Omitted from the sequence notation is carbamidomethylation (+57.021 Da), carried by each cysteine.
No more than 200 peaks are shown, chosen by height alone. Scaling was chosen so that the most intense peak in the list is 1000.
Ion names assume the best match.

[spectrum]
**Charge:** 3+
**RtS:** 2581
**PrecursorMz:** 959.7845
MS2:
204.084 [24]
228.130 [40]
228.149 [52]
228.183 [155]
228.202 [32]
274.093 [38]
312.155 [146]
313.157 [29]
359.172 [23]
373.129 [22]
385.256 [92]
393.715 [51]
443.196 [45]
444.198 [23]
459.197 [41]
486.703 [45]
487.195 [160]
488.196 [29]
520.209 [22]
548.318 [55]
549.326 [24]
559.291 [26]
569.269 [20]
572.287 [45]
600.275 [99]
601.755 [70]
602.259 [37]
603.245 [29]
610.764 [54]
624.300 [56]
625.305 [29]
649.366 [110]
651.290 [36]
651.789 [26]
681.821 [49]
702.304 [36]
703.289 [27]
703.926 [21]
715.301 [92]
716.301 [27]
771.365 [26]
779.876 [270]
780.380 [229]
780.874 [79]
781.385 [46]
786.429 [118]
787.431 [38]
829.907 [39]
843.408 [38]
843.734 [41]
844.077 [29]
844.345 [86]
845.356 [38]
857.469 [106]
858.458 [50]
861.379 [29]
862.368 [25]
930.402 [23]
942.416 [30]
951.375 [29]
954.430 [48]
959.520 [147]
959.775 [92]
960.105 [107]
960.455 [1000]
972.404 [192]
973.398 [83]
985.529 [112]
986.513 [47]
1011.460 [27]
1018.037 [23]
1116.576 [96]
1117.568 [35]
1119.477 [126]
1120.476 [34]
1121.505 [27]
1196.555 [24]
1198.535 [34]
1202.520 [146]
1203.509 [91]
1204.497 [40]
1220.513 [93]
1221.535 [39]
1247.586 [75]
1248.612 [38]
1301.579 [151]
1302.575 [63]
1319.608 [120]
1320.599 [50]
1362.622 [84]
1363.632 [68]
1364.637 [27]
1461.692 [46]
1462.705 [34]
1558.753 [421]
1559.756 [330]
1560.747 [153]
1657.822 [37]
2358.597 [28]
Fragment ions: 385.26 -> y3 | 548.32 -> y4 | 649.37 -> y5 | 786.43 -> y6 | 393.72 -> y6^2 | 857.47 -> y7 | 985.53 -> y8 | 1116.58 -> y9 | 1247.59 -> y10 | 624.30 -> y10^2 | 1362.62 -> y11 | 681.82 -> y11^2 | 1461.69 -> y12 | 1558.75 -> y13 | 779.88 -> y13^2 | 1657.82 -> y14 | 843.41 -> y21^3 | 487.20 -> b4 | 600.28 -> b5 | 715.30 -> b6 | 844.35 -> b7 | 972.40 -> b8 | 486.70 -> b8^2 | 1119.48 -> b9 | 1220.51 -> b10 | 610.76 -> b10^2 | 1319.61 -> b11 | 771.37 -> y13-NH3^2 | 1202.52 -> b10-H2O | 601.76 -> b10-H2O^2 | 1301.58 -> b11-H2O | 651.29 -> b11-H2O^2 | 459.20 -> a4 | 959.78 -> prec^3 | 312.16 -> internal PVD | 443.20 -> internal PVDM | 313.16 -> internal PVD+i | 444.20 -> internal PVDM+i | 488.20 -> b4+i | 549.33 -> y4+i | 602.26 -> b10-H2O^2+i | 651.79 -> b11-H2O^2+i | 716.30 -> b6+i | 780.38 -> y13^2+i | 780.87 -> y13^2+2i | 787.43 -> y6+i | 960.11 -> prec^3+i | 1120.48 -> b9+i | 1302.58 -> b11-H2O+i | 1363.63 -> y11+i | 1364.64 -> y11+2i | 1462.71 -> y12+i | 1559.76 -> y13+i | 1560.75 -> y13+2i
Rank 1: DSFHLDEQFTVPVDMMQAHTYPLR
Probability: 0.99
Next best: none
PTMs: none; Calculated monoisotopic mass: 2876.3262 Da; Bonds covered: 19 of 23; Protein: Serpin family F member 2 (SERPINF2, A0A9L0TER8); Protein positions: 317-340; Measured neutral mass: 2876.332 Da; Order not fixed by the main ion series: D1-F3, P22-R24

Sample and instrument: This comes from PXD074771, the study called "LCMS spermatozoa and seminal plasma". Organism(s): Equus caballus. Experimental condition: material: spermatozoa (semen pellet). The digest was prepared with trypsin. For these measurements the instrument was Q Exactive HF and fragmentation was done by HCD.